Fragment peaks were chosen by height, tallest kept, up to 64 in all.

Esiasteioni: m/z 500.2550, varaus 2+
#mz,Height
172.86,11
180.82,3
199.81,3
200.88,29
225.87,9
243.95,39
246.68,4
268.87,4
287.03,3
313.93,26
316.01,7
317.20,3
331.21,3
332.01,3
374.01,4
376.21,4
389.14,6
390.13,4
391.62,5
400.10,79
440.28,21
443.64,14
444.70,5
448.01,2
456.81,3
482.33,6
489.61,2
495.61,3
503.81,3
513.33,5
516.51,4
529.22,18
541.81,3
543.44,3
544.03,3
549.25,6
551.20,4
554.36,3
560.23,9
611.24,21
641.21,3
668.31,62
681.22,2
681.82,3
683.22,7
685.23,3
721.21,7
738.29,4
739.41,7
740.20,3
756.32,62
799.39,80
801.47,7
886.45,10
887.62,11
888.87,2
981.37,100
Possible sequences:
- ISMGGNPVPK [confident, 99%]
PTMs: none; Formula: C43H74N12O13S; Matched intensity: 54%; Observed mass: 998.495 Da; Order not shown by the fragments: P7-V8, P9-K10
Labelled peaks:
799.39  y(8)
400.10  y(8) 2+
756.32  b(8)
668.31  y(7)
243.95  y(2)
440.28  y(4)
611.24  y(6)
443.64  y(9) 2+
886.45  y(9)
560.23  b(6)
389.14  b(4)
738.29  b(8)-H2O
554.36  y(5)

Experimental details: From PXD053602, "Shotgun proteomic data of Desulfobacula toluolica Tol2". Organism(s): Desulfobacula toluolica Tol2. The proteins were cleaved with trypsin. Mass spectrometer used: Bruker Daltonics amaZon series. MS2 resolution: low (0.5 m/z tolerance).